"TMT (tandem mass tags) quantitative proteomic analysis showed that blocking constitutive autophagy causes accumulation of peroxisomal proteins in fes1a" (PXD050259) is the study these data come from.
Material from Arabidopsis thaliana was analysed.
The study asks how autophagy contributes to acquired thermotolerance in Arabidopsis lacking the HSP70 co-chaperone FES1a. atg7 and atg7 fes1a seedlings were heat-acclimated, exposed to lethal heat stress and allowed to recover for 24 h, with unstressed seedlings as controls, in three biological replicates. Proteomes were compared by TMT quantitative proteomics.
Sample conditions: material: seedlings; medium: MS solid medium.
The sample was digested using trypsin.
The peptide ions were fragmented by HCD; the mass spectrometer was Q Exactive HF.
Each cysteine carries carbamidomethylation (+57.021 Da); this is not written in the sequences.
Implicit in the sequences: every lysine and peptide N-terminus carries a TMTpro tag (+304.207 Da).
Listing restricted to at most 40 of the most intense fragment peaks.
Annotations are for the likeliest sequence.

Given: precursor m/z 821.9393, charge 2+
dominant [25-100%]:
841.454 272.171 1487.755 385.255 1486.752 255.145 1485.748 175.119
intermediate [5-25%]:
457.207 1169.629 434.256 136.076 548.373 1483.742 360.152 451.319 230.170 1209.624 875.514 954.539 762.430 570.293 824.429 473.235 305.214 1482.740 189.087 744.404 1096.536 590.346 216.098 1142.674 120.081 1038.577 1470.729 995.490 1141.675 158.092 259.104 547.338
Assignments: 175.119: y1 | 272.171: y2 | 995.490: y9 | 1096.536: y10 | 1209.624: y11 | 434.256: b1 | 547.338: b2 | 762.430: b5 | 875.514: b6 | 1038.577: b7 | 158.092: y1-NH3 | 255.145: y2-NH3 | 216.098: int. TGG | 120.081: imm F | 136.076: imm Y | 305.214: intact tag
Peptide: ELTGGIYFGEPR, 0.99
Elemental formula: C69[13C]7H116N16[15N]2O22 | Calculated monoisotopic mass: 1641.8687 Da | Mass error: -2.8 ppm | Matched intensity: 37% | Bond coverage: 8 of 11 | Order not fixed by the main ion series: F8-E10